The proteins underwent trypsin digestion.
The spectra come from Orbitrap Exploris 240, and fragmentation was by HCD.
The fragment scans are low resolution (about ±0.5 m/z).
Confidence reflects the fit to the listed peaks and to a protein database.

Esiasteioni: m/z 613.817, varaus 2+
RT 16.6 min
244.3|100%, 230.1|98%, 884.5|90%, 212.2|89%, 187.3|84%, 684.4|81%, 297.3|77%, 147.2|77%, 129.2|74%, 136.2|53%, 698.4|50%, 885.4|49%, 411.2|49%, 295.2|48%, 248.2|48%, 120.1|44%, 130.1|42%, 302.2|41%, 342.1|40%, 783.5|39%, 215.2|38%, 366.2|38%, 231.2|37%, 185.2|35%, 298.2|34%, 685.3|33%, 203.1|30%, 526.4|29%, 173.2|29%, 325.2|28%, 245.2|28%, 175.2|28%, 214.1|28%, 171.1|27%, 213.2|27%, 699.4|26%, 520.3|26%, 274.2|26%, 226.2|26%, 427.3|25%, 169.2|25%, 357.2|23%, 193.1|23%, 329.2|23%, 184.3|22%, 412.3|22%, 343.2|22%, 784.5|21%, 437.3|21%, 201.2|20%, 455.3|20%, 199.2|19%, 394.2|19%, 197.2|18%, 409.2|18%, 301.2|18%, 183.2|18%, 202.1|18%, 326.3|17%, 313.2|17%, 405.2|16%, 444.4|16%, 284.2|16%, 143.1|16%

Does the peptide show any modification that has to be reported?
No.

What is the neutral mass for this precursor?
It comes to 1225.619 Da, via (m/z − 1.00728) × 2.

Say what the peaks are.
147.2 [y(1)], 248.2 [y(2)], 411.2 [y(3)], 526.4 [y(4)], 684.4 [y(6)], 783.5 [y(7)], 884.5 [y(8)], 129.2 [b(2)], 230.1 [b(3)], 343.2 [b(4)], 444.4 [b(5)], 212.2 [b(3)-H2O], 325.2 [b(4)-H2O], 136.2 [Y immonium], 685.3 [y(6)+i], 784.5 [y(7)+i], 885.4 [y(8)+i]

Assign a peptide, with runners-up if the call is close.
* GATITVASDYTK 0.99